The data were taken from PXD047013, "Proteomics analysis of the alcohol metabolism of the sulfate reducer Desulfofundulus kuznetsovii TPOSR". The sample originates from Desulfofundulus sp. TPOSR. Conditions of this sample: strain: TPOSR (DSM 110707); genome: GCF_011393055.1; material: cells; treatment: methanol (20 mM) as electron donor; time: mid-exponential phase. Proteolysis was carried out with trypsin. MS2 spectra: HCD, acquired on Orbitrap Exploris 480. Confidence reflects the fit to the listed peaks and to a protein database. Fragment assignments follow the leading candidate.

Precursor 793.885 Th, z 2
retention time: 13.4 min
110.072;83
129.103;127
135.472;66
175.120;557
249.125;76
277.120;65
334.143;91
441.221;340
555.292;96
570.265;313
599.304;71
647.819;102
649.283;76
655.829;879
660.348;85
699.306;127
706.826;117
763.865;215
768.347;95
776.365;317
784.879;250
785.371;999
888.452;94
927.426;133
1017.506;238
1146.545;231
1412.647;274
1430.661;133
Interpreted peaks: 110.07: immonium H, 175.12: y1, 249.13: a2, 277.12: b2, 334.14: b3, 441.22: y3, 570.27: y4, 655.83: y11^2, 660.35: b6, 699.31: y5, 706.83: b12^2, 784.88: p-H2O^2, 785.37: p-NH3^2, 888.45: b8, 927.43: y7, 1017.51: b9, 1146.55: b10, 1412.65: b12
Proposed peptide: FEGVARVEEEHER
Confidence: 0.99
Alternative assignments: none found
Molecular formula: C67H103N21O24
Theoretical neutral mass: 1585.7485 Da
Matched intensity: 79%
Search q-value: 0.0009
Source protein: Rubrerythrin (SAMN02745219_03239, A0A1M6LTK3)
Residues: 108-120
Measured neutral mass: 1585.755 Da
Cleavage: one end was not made by the enzyme
Residues the ladder does not order: F1-E2, V4-R6, V7-E8, H11-E12